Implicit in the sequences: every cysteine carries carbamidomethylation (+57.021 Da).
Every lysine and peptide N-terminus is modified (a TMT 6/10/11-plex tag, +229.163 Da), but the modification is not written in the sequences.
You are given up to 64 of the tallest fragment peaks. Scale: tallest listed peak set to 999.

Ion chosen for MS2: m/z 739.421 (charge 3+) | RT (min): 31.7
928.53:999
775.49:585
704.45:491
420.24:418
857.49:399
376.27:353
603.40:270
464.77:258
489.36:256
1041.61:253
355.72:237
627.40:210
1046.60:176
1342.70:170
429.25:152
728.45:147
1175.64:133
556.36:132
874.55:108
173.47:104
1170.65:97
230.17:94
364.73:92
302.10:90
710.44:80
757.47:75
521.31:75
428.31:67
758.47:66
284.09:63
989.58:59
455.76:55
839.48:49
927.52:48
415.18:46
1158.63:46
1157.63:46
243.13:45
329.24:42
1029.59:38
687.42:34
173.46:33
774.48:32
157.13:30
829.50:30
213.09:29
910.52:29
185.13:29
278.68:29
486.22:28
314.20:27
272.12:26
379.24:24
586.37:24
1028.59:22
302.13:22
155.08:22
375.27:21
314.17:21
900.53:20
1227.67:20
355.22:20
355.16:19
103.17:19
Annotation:
376.27,y1 +K
489.36,y2 +L
603.40,y3 +N
704.45,y4 +T
775.49,y5 +A
874.55,y6 +V
989.58,y7 +D
1046.60,y8 +G
1175.64,y9 +E
329.24,b1 +V
428.31,b2 +V
556.36,b3 +Q
627.40,b4 +A
728.45,b5 +T
857.49,b6 +E
928.53,b7 +A
1041.61,b8 +I
1170.65,b9 +E
1227.67,b10 +G
1342.70,b11 +D
586.37,y3-NH3
687.42,y4-NH3
757.47,y5-H2O
758.47,y5-NH3
379.24,y5-H2O^2
1028.59,y8-H2O
1157.63,y9-H2O
710.44,b5-H2O
839.48,b6-H2O
910.52,b7-H2O
829.50,a6
900.53,a7
157.13,internal AI-CO
185.13,internal AI
243.13,internal IE
272.12,internal GDV
284.09,internal EGD-H2O
302.10,internal EGD
302.13,internal ATE
314.17,internal EAI
415.18,internal IEGD
230.17,tag ion
1158.63,y9-H2O 13C
Possible identities: {"VVQATEAIEGDVATNLK": "almost certain"}
Theoretical neutral mass: 2215.2466 Da
Cleavages seen: 16 of 16
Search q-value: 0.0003
Organism: Chaetomium thermophilum

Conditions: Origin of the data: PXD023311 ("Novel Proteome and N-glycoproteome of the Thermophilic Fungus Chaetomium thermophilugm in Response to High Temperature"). Sample organism: Thermochaetoides thermophila. The sample: strain: CGMCC 3.17990; material: mycelium; medium: CCM medium; time: 3 days growth; temperature: 30, 50 and 55 °C mixed in one TMT set; fraction: 13. Enzyme used for proteolysis: trypsin. Acquired on Q Exactive Plus with HCD.